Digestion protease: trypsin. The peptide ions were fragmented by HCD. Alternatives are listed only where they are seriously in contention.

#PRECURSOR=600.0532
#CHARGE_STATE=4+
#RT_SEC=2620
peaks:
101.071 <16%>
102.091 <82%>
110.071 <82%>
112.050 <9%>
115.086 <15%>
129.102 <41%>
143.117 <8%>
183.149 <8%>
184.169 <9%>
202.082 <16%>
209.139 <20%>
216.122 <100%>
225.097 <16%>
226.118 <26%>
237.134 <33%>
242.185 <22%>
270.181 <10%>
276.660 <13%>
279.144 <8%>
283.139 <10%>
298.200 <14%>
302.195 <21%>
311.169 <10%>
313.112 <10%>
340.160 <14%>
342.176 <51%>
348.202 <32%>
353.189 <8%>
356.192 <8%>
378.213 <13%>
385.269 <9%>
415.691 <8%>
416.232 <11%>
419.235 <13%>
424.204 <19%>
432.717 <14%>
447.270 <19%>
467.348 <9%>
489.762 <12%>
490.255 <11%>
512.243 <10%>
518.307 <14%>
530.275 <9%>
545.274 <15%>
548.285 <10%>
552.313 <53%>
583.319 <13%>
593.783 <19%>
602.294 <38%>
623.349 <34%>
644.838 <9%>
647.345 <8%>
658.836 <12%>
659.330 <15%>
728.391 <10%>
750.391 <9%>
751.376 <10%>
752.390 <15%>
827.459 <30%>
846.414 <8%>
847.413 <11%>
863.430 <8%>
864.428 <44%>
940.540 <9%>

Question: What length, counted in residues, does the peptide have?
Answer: The peptide has 23 residues.

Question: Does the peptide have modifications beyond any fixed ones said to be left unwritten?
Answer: None to report.

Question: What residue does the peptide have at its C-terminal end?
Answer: The residue is serine (S).

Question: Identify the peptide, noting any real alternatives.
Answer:
#1 HSKPTQANPQGGISNQEAPIHVS (0.99)

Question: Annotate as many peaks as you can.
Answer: y3 342.176, y5 552.313, y5^2 276.660, y6 623.349, y7 752.390, b2 225.097, b3 353.189, b7 750.391, b8 864.428, b8^2 432.717, b10^2 545.274, b12^2 602.294, b13^2 658.836, y8-NH3 863.430, b8-H2O 846.414, b8-NH3^2 424.204, b12-NH3^2 593.783, int ANP 283.139, int NPQ 340.160, int PIH 348.202, int QGGI 356.192, int PIHV 447.270, int PTQAN 512.243, imm Q 101.071, imm H 110.071